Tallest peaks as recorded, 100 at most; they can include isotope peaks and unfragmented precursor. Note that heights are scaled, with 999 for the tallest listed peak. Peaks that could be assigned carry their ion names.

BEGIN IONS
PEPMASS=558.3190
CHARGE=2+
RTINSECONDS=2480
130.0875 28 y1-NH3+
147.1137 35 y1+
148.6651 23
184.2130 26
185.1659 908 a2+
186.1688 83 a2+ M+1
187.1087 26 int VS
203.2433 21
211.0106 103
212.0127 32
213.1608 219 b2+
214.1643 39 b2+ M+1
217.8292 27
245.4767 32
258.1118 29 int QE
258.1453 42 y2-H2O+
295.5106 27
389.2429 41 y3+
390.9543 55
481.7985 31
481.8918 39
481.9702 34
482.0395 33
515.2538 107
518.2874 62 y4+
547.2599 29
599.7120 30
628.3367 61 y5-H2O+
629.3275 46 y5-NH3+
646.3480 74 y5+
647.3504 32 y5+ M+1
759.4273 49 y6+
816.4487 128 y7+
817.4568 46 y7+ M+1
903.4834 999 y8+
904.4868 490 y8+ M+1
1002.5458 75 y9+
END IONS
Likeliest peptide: LVSGIQELEK
Confidence: 0.99
Formula: C49H86N12O17 | Precursor error: +0.1 ppm | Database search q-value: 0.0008

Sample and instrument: The sample was sourced from Mytilus edulis. The proteins underwent trypsin digestion. The peptides were measured on Orbitrap Fusion.